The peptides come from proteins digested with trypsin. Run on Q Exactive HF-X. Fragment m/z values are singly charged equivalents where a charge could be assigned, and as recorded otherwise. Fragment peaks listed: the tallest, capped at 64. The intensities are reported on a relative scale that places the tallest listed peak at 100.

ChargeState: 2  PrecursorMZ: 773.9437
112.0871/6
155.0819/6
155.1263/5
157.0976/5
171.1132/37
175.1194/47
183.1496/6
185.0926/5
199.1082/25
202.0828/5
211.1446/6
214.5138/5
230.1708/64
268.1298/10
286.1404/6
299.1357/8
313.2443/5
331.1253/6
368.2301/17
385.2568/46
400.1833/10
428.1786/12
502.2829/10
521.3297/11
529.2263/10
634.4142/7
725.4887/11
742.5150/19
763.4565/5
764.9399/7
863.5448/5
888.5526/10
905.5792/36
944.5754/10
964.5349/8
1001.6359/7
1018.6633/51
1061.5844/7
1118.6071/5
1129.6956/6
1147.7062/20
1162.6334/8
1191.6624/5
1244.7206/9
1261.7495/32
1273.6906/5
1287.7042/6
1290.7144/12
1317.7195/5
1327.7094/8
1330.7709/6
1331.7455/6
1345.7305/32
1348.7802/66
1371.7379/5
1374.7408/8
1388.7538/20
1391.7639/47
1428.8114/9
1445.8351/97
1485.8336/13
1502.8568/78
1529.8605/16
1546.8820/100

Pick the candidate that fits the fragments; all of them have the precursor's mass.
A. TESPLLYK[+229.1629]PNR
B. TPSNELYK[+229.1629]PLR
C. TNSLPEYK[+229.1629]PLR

Option B.

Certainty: 0.99
What each peak is: 112.09 R-NH3 immonium | 157.10 internal PS-CO | 171.11 a2+ | 175.12 y1+ | 183.15 internal PL-CO | 185.09 internal PS | 199.11 b2+ | 202.08 internal SN | 211.14 internal PL | 230.17 intact tag | 268.13 b3-H2O+ | 286.14 b3+ | 299.14 internal PSN | 331.13 internal SNE | 368.23 y3-NH3+ | 385.26 y3+ | 400.18 b4+ | 428.18 internal PSNE | 521.33 internal YK[+229.1629] | 529.23 b5+ | 634.41 internal LYK[+229.1629] | 725.49 y4-NH3+ | 742.52 y4+ | 763.46 internal ELYK[+229.1629] | 764.94 parent-H2O++ | 888.55 y5-NH3+ | 905.58 y5+ | 1001.64 y6-NH3+ | 1018.66 y6+ | 1129.70 y7-H2O+ | 1147.71 y7+ | 1162.63 b8+ | 1244.72 y8-NH3+ | 1261.75 y8+ | 1330.77 y9-H2O+ | 1331.75 y9-NH3+ | 1348.78 y9+ | 1428.81 y10-NH3+ | 1445.84 y10+ | 1546.88 parent+